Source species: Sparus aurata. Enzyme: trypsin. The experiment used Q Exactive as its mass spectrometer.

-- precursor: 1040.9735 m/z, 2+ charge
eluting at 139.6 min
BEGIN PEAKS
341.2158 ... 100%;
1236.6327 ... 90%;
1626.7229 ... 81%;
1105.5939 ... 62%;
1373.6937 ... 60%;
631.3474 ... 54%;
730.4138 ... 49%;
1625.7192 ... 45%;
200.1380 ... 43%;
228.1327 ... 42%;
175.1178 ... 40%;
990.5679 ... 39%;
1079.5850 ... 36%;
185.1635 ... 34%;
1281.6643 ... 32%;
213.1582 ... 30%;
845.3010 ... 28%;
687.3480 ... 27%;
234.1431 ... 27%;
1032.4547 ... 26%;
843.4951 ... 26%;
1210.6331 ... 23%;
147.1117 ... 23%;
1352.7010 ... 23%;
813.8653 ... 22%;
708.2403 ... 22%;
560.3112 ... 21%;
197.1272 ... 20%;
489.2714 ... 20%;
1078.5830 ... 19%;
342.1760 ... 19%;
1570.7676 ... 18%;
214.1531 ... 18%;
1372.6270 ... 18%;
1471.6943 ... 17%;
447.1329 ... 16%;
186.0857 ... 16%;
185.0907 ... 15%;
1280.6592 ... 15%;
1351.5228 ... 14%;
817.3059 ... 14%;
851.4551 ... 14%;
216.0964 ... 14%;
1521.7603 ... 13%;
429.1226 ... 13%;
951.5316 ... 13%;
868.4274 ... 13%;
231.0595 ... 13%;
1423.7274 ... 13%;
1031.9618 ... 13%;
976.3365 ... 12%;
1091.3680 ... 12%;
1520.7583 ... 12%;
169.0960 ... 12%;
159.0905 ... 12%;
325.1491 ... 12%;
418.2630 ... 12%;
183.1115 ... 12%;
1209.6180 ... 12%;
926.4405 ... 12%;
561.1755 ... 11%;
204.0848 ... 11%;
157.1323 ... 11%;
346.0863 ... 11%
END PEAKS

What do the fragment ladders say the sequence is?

Precursor at m/z 1040.9735 and 2+, hence neutral mass 2079.932 Da.

y series (read from the C-terminus; start 19.018, water plus a proton):
y1 175.1178: +156.1000 = R
y? 489.2714: +314.1536 = a mass that would fit Q + W
y? 560.3112: +71.0398 = A
y? 631.3474: +71.0362 = A
y? 730.4138: +99.0664 = V
y? 843.4951: +113.0813 = L/I
y? 990.5679: +147.0728 = F
y? 1105.5939: +115.0260 = D
y? 1236.6327: +131.0388 = M
y? 1373.6937: +137.0610 = H
y? 1520.7583: +147.0646 = F
Delta (MH+ - last y): 560.18 = a gap (residues unknown)

The b series is read from the N-terminus and starts from a proton (1.007):
b2 231.0595: +230.0522 = maybe D + D
b3 346.0863: +115.0268 = D
b4 447.1329: +101.0466 = T
b5 561.1755: +114.0426 = N
b6 708.2403: +147.0648 = F
b7 845.3010: +137.0607 = H
b8 976.3365: +131.0355 = M
b9 1091.3680: +115.0315 = D
b11 1351.5228: +260.1548 = a mass that would fit F + L/I

Putting the steps together: <gap 230.0522>DTNFHMDFLVAA<gap 314.1536>R. This is not a full sequence. Leu and Ile weigh the same, so both are written L.

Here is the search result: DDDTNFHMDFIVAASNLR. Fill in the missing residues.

Gap 230.0522 -> DD (230.054)
Gap 314.1536 -> SNL (314.159)
The whole peptide comes to 2079.932 Da, against 2079.932 measured.

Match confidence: firm, 99%
Assignments: y(11) = 1236.63; y(10) = 1105.59; y(12) = 1373.69; y(6) = 631.35; y(7) = 730.41; y(1) = 175.12; y(9) = 990.57; int IV-CO = 185.16; int IV = 213.16; b(7) = 845.30; y(12)++ = 687.35; prec-NH3++ = 1032.45; y(8) = 843.50; b(6) = 708.24; y(5) = 560.31; y(4) = 489.27; b(4) = 447.13; b(11) = 1351.52; a(7) = 817.31; int TN = 216.10; y(13) 13C = 1521.76; b(4)-H2O = 429.12; y(15)++ = 868.43; b(2) = 231.06; prec-H2O++ = 1031.96; b(8) = 976.34; b(9) = 1091.37; y(13) = 1520.76; b(5) = 561.18; b(3) = 346.09
Likely co-fragmented peptide: NINADEAAAMGAVYQAAALSK, 2+, precursor 1040.01. Ions: y(1) = 147.11; b(2) = 228.13; y(2) = 234.14; b(3) = 342.18; y(4) = 418.26; y(8) = 851.46; y(11) = 1078.58; y(12) = 1209.62; y(13) = 1280.66